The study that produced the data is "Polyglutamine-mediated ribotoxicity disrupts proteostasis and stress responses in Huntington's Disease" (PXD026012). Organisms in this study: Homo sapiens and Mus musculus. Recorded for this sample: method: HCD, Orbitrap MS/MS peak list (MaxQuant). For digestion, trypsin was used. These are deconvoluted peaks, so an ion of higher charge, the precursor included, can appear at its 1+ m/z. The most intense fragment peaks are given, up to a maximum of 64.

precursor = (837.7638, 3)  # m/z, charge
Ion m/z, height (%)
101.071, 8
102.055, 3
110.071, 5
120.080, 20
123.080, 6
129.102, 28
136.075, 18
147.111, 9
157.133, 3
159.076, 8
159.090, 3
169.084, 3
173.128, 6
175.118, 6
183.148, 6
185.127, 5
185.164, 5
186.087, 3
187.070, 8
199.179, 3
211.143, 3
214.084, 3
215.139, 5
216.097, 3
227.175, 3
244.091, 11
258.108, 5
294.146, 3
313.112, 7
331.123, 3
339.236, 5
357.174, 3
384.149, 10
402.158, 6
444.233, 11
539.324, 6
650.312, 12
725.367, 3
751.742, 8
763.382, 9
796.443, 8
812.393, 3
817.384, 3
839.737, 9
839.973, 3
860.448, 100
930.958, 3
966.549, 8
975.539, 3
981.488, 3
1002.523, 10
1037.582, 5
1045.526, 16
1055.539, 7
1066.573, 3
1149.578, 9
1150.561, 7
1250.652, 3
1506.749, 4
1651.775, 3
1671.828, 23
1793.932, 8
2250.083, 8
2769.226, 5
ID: DAGSAPLKILAQDGEGQPIDIQM[Oxidation]K
P(correct): 0.90
Modifications: oxidation on M23
Monoisotopic mass: 2510.2687 Da
Precursor mass error: +0.4 ppm
Share of listed intensity explained: 54%
Source protein: Filamin-B (Flnb, Q80X90)
Protein positions: 674-697
Precursor neutral mass: 2510.270 Da
Fragment assignments: 101.071 -> imm(Q); 102.055 -> imm(E); 129.102 -> y1-H2O; 147.111 -> y1; 157.133 -> internal LA-CO; 159.076 -> a2; 183.148 -> internal PL-CO; 185.127 -> internal LA; 186.087 -> internal GQ; 187.070 -> b2; 199.179 -> internal IL-CO; 211.143 -> internal PL; 216.097 -> a3; 227.175 -> internal IL; 244.091 -> b3; 294.146 -> y2; 313.112 -> b4-H2O; 331.123 -> b4; 339.236 -> internal PLK; 357.174 -> internal DIQ; 384.149 -> b5-H2O; 402.158 -> b5; 650.312 -> y5; 860.448 -> y7; 966.549 -> b10; 1037.582 -> b11; 1045.526 -> y9